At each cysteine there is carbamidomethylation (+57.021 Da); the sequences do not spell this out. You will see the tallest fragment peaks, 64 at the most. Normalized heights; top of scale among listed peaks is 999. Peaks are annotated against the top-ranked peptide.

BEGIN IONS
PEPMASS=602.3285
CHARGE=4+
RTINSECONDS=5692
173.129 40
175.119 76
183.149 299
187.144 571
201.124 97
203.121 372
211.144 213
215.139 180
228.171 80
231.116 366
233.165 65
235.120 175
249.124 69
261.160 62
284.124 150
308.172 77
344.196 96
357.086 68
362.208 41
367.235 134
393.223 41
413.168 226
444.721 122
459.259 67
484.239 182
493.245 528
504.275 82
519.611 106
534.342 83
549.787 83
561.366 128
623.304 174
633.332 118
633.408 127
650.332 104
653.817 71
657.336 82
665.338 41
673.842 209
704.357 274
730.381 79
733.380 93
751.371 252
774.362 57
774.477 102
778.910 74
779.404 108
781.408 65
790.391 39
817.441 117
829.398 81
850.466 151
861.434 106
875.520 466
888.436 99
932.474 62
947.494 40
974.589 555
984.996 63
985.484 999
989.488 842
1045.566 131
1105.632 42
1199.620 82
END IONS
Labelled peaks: y1 = 175.119 | y3 = 393.223 | y5 = 650.332 | y6 = 751.371 | y7 = 888.436 | y7++ = 444.721 | y8 = 985.484 | y8++ = 493.245 | y9++ = 549.787 | y10 = 1199.620 | y11++ = 673.842 | y12++ = 730.381 | y13++ = 778.910 | y13+++ = 519.611 | y17++ = 984.996 | b2 = 228.171 | b8 = 850.466 | y8-H2O++ = 484.239 | y11-NH3++ = 665.338 | b2-NH3 = 211.144 | internal-PGE = 284.124 | internal-LFT-H2O = 344.196 | internal-LFT = 362.208 | internal-PGEE = 413.168 | internal-PLFT = 459.259 | internal-PLPGEE = 623.304
Best candidate: VKPLPGEEPLFTIPHTQEAFR 99%
Precursor error: +4.4 ppm
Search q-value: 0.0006
Source protein: Tyrosine-protein kinase BAZ1B (Baz1b, Q9Z277)
Position in protein: 13-33
Organism: Mus musculus
Peptide ends: one end was not made by the enzyme

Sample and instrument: Taxon: Mus musculus. Sample conditions: strain: LLCsr; tumor type: lung cancer; extract: membrane-enriched fraction. Digestion enzyme: trypsin. Acquisition details: instrument Q Exactive, fragmentation HCD.